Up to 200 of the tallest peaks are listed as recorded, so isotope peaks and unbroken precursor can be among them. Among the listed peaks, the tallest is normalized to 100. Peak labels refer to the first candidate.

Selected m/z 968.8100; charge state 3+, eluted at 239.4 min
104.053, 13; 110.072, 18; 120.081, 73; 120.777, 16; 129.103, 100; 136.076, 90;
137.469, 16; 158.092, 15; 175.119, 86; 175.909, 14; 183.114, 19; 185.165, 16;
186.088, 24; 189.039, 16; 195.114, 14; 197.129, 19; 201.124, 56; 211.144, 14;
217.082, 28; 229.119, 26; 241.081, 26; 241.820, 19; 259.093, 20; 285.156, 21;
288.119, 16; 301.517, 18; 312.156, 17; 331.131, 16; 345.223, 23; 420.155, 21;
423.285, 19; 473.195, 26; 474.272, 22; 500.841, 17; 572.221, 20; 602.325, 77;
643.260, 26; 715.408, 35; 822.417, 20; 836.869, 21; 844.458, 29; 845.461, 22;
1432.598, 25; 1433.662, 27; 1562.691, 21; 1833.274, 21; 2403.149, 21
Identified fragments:
175.12	y1 +R
345.22	y3 +AV
474.27	y4 +E
602.33	y5 +Q
715.41	y6 +I
844.46	y7 +E
217.08	b2 +SE
288.12	b3 +A
473.20	b5 +NA
158.09	y1-NH3
285.16	internal-NAV
120.08	immonium F
845.46	y7 M+1
Candidates, best first:
- SEANAVFDILAVLQ[Deamidated]SEDQEEIQEAVR: 50%
- SEANAVFDILAVLQSEDQ[Deamidated]EEIQEAVR: 25%
- SEANAVFDILAVLQSEDQEEIQEAVR via the M+1 peak: 10%
Protein match: Nucleolar complex protein 4 homolog (NOC4L, Q9BVI4) | Taxon: Homo sapiens | Neutral mass: 2903.408 Da

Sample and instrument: The sample derives from Homo sapiens. Systematic proteome study of primary human endothelial cells and fibroblasts activated with interleukin 1-beta, fractionated into secreted, cytoplasmic and nuclear proteins to define cell type-specific inflammatory signatures. This dataset holds the nuclear protein fraction of stimulated endothelial cells (HUVEC). Recorded for this sample: strain: HUVEC (primary human umbilical vein endothelial cells); material: endothelial cells; treatment: interleukin 1-beta; extract: nuclear protein fraction; method: label-free DDA, Q Exactive. The proteins were cleaved with trypsin. Fragmentation by HCD.